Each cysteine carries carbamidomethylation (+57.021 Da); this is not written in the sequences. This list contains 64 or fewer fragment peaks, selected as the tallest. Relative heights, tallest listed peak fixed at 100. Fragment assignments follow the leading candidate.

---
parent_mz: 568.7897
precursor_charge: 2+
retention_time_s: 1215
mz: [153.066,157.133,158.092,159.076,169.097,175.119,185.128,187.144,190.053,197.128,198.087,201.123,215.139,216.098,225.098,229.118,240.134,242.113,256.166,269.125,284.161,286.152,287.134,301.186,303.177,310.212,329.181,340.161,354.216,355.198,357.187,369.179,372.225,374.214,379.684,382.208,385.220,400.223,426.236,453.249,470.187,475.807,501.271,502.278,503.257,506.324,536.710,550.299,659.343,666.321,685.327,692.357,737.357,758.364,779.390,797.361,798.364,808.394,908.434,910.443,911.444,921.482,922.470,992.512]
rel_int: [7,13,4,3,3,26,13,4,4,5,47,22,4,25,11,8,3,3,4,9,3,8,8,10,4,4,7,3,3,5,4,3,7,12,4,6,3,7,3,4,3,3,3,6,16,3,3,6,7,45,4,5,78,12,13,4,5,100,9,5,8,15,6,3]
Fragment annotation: 175.12: y1, 303.18: y2, 374.21: y3, 503.26: y4, 666.32: y5, 737.36: y6, 369.18: y6²⁺, 808.39: y7, 921.48: y8, 992.51: y9, 216.10: b3, 329.18: b4, 400.22: b5, 158.09: y1-NH3, 286.15: y2-NH3, 357.19: y3-NH3, 198.09: b3-H2O, 382.21: b5-H2O, 453.25: b6-H2O, 301.19: a4, 372.23: a5, 157.13: int(AL-CO), 159.08: int(SA), 185.13: int(AL), 256.17: int(ALA)
First choice: GSALAAYEAQR
Conf.: 0.99
Not ruled out: none
Mods: none
Theoretical neutral mass: 1135.5622 Da
Error: +2.3 ppm
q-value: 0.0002

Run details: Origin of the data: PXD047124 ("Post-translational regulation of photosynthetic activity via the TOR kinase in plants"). This one is from Nicotiana benthamiana. The sample: material: leaf; treatment: AZD-8055 (TOR inhibitor); dose: 10 µM. Digestion was done with trypsin. Fragmentation by HCD; spectra measured on Q Exactive.